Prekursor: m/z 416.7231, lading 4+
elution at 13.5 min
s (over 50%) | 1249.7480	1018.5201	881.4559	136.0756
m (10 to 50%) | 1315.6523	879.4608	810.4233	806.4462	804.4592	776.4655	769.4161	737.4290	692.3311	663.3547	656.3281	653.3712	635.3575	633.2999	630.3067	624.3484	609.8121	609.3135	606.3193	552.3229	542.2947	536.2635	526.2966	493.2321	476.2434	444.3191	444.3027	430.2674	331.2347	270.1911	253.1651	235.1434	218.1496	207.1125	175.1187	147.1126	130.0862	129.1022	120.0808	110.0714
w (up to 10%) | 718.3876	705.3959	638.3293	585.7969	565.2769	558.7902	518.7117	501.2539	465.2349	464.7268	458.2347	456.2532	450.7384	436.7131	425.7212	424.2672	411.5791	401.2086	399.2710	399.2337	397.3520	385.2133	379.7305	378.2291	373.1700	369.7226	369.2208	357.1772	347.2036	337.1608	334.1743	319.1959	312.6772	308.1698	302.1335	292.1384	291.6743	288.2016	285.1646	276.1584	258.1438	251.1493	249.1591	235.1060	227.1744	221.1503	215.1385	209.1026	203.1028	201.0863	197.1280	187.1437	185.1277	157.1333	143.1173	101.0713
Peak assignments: 147.1126 (y1 +K), 276.1584 (y2 +E), 526.2966 (y4 +HL), 663.3547 (y5 +H), 810.4233 (y6 +F), 881.4559 (y7 +A), 1018.5201 (y8 +H), 609.3135 (y10++ +AQ), 185.1277 (b2 +IA), 129.1022 (y1-H2O), 130.0862 (y1-NH3), 258.1438 (y2-H2O), 565.2769 (y9-NH3++), 157.1333 (a2), 334.1743 (int(AYV)), 337.1608 (int(AQH)), 493.2321 (int(HAFH)), 101.0713 (Q immonium), 110.0714 (H immonium), 120.0808 (F immonium), 136.0756 (Y immonium), 609.8121 (y10++ iso1)
Possible peptides:
1) IAYVAQHAFHHLEK 0.99
PTMs: none; Chemical formula: C78H114N22O19; Calculated mass: 1662.8631 Da; Precursor error: +0.1 ppm; Explained intensity: 33%; Protein match: Elongation factor 3 (CHLRE_04g222700v5, A8ISZ1); Residues the ladder does not order: I1-A2, Y3-V4, A5-Q6, H11-L12

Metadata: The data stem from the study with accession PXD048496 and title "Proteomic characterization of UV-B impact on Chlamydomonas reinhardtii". This one is from Chlamydomonas reinhardtii. The sample was digested using trypsin. Acquisition was done on Q Exactive HF.